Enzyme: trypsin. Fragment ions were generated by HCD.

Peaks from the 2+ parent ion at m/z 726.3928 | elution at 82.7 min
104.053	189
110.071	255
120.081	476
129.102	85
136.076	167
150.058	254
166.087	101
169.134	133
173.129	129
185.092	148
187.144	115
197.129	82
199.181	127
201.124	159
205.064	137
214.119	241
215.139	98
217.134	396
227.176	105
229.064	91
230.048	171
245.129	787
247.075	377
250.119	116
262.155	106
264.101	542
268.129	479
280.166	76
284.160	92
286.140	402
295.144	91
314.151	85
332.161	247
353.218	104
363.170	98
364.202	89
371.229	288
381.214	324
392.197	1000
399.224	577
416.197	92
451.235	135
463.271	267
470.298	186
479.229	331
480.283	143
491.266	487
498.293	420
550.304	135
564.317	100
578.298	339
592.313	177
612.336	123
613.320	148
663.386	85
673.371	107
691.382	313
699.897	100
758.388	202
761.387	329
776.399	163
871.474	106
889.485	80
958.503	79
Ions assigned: [(104.053, "Imm-M"), (120.081, "Imm-F"), (150.058, "y1"), (173.129, "a2"), (201.124, "b2"), (247.075, "y2-NH3"), (264.101, "y2"), (268.129, "PST-H2O internal"), (280.166, "b3-H2O"), (284.160, "VPS internal"), (286.140, "PST internal"), (314.151, "SPF-H2O internal"), (332.161, "SPF internal"), (363.170, "y3"), (392.197, "PFF internal"), (399.224, "PSTI internal"), (479.229, "SPFF internal"), (491.266, "PFFV internal"), (498.293, "PSTIV internal"), (564.317, "a5"), (592.313, "b5"), (612.336, "PSTIVN internal"), (663.386, "a6"), (673.371, "b6-H2O"), (691.382, "b6"), (761.387, "y7"), (958.503, "b9-H2O")]
Peptide call: ISPFFVPSTIVNM
Match confidence: 0.90
PTMs: none | Error: +12.4 ppm | Share of listed intensity explained: 55% | Bond coverage: 6 of 12 | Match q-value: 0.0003 | Specificity: one end was not made by the enzyme